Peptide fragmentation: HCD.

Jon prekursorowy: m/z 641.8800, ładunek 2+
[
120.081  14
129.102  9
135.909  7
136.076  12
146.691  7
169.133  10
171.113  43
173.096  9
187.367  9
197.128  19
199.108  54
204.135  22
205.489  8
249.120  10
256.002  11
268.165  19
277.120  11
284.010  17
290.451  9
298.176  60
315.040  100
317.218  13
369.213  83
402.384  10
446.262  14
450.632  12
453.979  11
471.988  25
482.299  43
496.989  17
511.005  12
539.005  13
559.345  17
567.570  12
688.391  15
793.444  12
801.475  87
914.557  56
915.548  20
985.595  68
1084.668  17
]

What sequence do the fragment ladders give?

The precursor's neutral mass is 1281.745 Da, given m/z 641.8800 and charge 2+.

Reading from the C-terminal end, the y series starts at water plus a proton (19.018):
y2 204.135: +185.117 = a gap, perhaps G + K
y3 317.218: +113.083 = L/I
y4 446.262: +129.044 = E
y5 559.345: +113.083 = L/I
y6 688.391: +129.046 = E
y7 801.475: +113.084 = L/I
y8 914.557: +113.082 = L/I
y9 985.595: +71.038 = A
y10 1084.668: +99.073 = V
Going from the last y ion to the whole peptide (MH+): 198.08 = a gap, perhaps P + T

b series read N-terminus first; origin at a proton (1.007):
b2 199.108: +198.101 = a gap, perhaps P + T
b3 298.176: +99.068 = V
b4 369.213: +71.037 = A
b5 482.299: +113.086 = L/I

What the steps support is [198.101 Da]VALLELEL[185.117 Da]; they leave the rest open. Any L could be I.

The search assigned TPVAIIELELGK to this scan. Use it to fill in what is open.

The gap of 198.101 is TP, calculated 198.100.
The gap of 185.117 is GK, calculated 185.116.
Its calculated mass is 1281.754 Da, and the precursor gives 1281.745.

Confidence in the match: 90%
What each peak is:
y7: 801.475
b4: 369.213
y9: 985.595
b3: 298.176
y8: 914.557
b2: 199.108
a2: 171.113
b5: 482.299
y2: 204.135
int(PVA): 268.165
int(PV): 197.128
y10: 1084.668
y5: 559.345
y6: 688.391
y4: 446.262
y3: 317.218
int(PV-CO): 169.133
y1-H2O: 129.102